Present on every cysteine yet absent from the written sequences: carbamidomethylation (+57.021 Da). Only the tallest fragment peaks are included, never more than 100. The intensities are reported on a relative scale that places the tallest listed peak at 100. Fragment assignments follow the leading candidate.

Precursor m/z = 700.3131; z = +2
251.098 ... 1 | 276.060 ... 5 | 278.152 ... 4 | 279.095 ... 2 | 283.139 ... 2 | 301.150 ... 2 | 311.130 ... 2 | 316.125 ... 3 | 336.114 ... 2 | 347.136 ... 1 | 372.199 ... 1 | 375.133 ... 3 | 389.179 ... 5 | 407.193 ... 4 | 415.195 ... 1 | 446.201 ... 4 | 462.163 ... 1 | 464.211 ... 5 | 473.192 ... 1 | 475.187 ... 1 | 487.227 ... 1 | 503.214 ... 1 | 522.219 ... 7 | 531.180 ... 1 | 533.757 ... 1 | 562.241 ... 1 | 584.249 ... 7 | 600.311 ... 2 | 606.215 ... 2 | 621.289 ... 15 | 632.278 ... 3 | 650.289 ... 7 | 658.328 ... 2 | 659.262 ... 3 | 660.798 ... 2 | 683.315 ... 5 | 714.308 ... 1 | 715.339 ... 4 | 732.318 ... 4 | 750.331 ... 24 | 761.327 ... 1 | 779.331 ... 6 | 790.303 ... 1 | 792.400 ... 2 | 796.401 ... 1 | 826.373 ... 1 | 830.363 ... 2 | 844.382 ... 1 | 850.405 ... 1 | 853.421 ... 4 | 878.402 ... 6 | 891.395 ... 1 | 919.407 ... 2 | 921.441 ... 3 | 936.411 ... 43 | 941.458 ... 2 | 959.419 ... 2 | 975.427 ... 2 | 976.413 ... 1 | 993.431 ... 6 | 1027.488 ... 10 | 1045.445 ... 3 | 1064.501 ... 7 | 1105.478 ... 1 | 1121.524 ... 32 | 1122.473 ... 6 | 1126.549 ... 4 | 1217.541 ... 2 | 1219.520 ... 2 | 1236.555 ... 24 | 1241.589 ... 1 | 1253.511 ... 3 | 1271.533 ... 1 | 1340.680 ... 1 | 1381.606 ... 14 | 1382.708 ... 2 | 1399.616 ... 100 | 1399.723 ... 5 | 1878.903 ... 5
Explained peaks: 251.098 is a2, 278.152 is y2, 279.095 is b2, 301.150 is int(DGK), 336.114 is b3, 372.199 is int(GKW), 389.179 is y3-18, 407.193 is y3, 415.195 is int(WEV), 446.201 is b4-18, 464.211 is b4, 475.187 is int(VDEM), 487.227 is int(DGKW), 522.219 is y4, 621.289 is y5, 632.278 is b5-18, 650.289 is b5, 732.318 is y6-18, 750.331 is y6, 761.327 is b6-18, 779.331 is b6, 850.405 is a7, 878.402 is b7, 936.411 is y7, 975.427 is b8-18, 976.413 is b8-17, 993.431 is b8, 1064.501 is y8, 1121.524 is y9, 1122.473 is b9, 1219.520 is y10-17, 1236.555 is y10, 1253.511 is b10, 1399.616 is prec
Candidate: YDGKWEVDEMK
Probability correct: 99%
PTMs: none
Elemental formula: C62H90N14O21S
Theoretical neutral mass: 1398.6126 Da
Share of listed intensity explained: 73%
Bonds covered: 10 of 10
Protein: Calnexin (Canx, P35564)
Organism: Mus musculus

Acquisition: The sample was obtained from Mus musculus. Conditions of this sample: material: sperm from caudal epididymis; time: 8 weeks old; multiplexed genotypes: Tmem232 knockout and wild type. Digestion was done with trypsin. Instrument = timsTOF Pro. These are deconvoluted peaks, so an ion of higher charge, the precursor included, can appear at its 1+ m/z.